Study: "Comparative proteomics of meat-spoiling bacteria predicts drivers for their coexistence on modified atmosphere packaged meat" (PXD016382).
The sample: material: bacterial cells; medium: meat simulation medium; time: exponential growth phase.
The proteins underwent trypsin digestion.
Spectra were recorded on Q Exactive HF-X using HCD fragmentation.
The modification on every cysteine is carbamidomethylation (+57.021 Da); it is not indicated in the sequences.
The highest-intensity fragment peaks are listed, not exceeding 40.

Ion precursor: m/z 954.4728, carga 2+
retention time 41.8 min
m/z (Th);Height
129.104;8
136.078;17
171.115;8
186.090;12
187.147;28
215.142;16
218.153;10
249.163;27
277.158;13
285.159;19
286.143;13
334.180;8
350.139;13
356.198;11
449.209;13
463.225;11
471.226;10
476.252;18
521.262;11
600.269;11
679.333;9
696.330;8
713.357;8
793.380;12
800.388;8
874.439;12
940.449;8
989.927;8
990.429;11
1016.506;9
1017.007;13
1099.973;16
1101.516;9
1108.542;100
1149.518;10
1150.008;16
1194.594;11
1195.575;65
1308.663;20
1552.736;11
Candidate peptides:
1. VANADELSPAFNSASSEAK - good
Mods: none; Molecular formula: C80H126N22O32; Calculated monoisotopic mass: 1906.8908 Da; Error: +21.1 ppm; Explained intensity: 54%; Bonds covered: 12 of 18
Interpreted peaks:
* 129.104 = y1-H2O
* 171.115 = b2
* 186.090 = int AN
* 218.153 = y2
* 285.159 = b3
* 356.198 = b4
* 471.226 = b5
* 521.262 = y5
* 600.269 = b6
* 679.333 = y7
* 696.330 = b7-NH3
* 713.357 = b7
* 793.380 = y8
* 800.388 = b8
* 940.449 = y9
* 1108.542 = y11
* 1195.575 = y12
* 1308.663 = y13
* 1552.736 = y15